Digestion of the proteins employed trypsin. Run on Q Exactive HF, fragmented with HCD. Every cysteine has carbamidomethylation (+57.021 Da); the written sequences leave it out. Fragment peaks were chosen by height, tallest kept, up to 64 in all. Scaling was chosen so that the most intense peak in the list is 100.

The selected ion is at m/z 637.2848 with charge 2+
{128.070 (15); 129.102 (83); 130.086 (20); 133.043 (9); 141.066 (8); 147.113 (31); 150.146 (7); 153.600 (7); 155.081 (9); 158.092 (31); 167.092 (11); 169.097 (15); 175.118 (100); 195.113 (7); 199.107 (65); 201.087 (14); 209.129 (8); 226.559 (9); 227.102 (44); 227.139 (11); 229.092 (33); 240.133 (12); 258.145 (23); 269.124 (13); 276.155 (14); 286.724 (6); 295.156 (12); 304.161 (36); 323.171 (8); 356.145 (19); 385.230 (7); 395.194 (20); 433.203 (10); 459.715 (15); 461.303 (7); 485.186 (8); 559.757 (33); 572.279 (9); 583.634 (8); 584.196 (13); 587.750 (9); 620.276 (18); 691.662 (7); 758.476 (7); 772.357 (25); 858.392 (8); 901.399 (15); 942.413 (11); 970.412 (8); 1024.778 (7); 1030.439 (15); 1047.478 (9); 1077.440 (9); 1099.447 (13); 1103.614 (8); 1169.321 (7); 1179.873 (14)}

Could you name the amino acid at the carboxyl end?
Arginine, R.

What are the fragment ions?
- a1, 128.07
- y1-NH3, 158.09
- y1, 175.12
- a2, 199.11
- internal AE, 201.09
- b2, 227.10
- y2, 304.16
- b3, 356.15
- y6++, 395.19
- y3, 433.20
- y7++, 459.72
- b4, 485.19
- y9++, 559.76
- y4-NH3, 572.28
- y6-NH3, 772.36
- y7-NH3, 901.40
- a8, 942.41
- b8, 970.41
- y8-NH3, 1030.44
- y8, 1047.48
- b9, 1099.45

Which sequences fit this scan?
[Delta:H(2)C(2)]-EAEEAEREER
How sure: probable
Runners-up: none

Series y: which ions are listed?
y1, y2, y3, y6, y7, y8 and y9.

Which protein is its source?
DDRGK domain-containing protein 1 (DDRGK1, Q96HY6), residues 136 to 145.